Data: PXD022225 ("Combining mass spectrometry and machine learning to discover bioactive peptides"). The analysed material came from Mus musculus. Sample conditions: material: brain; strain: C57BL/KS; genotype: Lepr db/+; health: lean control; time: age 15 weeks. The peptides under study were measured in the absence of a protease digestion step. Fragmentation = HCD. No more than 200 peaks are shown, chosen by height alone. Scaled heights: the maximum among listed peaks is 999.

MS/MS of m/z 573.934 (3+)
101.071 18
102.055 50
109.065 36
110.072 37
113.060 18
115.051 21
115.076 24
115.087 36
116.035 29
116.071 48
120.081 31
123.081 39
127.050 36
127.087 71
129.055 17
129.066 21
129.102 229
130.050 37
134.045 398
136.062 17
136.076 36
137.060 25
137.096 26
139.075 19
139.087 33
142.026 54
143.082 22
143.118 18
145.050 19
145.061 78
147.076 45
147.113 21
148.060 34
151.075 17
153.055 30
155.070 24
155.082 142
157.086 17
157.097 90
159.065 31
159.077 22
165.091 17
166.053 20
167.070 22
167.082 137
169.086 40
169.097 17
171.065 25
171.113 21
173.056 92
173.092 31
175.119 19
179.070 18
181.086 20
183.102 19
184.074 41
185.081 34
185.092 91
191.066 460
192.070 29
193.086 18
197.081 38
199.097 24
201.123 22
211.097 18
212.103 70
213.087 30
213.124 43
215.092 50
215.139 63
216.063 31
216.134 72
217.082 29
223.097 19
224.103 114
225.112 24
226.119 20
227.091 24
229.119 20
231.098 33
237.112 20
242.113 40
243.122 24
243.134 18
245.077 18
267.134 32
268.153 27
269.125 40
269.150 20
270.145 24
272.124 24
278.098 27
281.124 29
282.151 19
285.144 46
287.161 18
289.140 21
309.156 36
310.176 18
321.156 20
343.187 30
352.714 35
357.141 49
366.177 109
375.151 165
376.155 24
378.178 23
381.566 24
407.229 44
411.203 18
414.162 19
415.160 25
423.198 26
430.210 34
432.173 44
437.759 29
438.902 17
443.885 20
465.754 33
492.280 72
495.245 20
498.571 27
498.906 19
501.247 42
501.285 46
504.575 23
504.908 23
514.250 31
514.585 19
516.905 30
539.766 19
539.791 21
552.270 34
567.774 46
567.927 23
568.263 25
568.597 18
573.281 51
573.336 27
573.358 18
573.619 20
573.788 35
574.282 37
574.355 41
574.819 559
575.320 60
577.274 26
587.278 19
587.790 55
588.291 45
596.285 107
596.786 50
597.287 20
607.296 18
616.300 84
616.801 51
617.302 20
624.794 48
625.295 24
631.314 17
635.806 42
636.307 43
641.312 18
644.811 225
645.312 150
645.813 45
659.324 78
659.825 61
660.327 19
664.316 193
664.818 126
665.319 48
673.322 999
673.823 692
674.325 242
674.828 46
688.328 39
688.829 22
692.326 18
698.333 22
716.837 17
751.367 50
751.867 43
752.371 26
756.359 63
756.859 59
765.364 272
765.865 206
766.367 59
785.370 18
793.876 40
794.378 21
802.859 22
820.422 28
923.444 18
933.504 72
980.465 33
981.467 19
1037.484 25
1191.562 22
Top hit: PGPGGPGGAGGARGGAGGGPSGD
Conf.: firm, 99%
Modified residues: none
Theoretical neutral mass: 1718.7721 Da
Intensity explained: 57%
Cleavages seen: 13 of 22
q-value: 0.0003
From protein: Neurogranin (Nrgn, P60761)
Residues: 56-78
Observed mass: 1718.780 Da
Matched peaks: 134.045 y1 +D, 191.066 y2 +G, 278.098 y3 +S, 375.151 y4 +P, 432.173 y5 +G, 155.082 b2 +PG, 309.156 b4 +PG, 366.177 b5 +G, 577.274 b8 +PGG, 495.245 b13++, 552.270 b15++ +GG, 587.790 b16++ +A, 616.300 b17++ +G, 644.811 b18++ +G, 673.322 b19++ +G, 765.364 b21++ +PS, 793.876 b22++ +G, 116.035 y1-H2O, 173.056 y2-H2O, 357.141 y4-H2O, 414.162 y5-H2O, 802.859 y22-H2O++, 607.296 b17-H2O++, 635.806 b18-H2O++, 664.316 b19-H2O++, 756.359 b21-H2O++, 127.087 a2, 567.927 p-H2O+++, 101.071 int. GA-CO, 115.051 int. GG, 127.050 int. SG-H2O, 129.066 int. GA, 145.061 int. SG, 157.097 int. PS-CO, 167.082 int. PS-H2O, 185.092 int. PS, 212.103 int. GPG, 224.103 int. GPS-H2O, 242.113 int. GPS, 269.125 int. GPGG, 423.198 int. PGGPGG, 192.070 y2 isotope, 376.155 y4 isotope, 568.263 p-H2O+++ isotope, 568.597 p-H2O+++ 2nd isotope, 588.291 b16++ isotope, 616.801 b17++ isotope, 617.302 b17++ 2nd isotope, 636.307 b18-H2O++ isotope, 645.312 b18++ isotope, 645.813 b18++ 2nd isotope, 664.818 b19-H2O++ isotope, 665.319 b19-H2O++ 2nd isotope, 673.823 b19++ isotope, 674.325 b19++ 2nd isotope, 674.828 b19++ 3rd isotope, 756.859 b21-H2O++ isotope, 765.865 b21++ isotope, 766.367 b21++ 2nd isotope, 794.378 b22++ isotope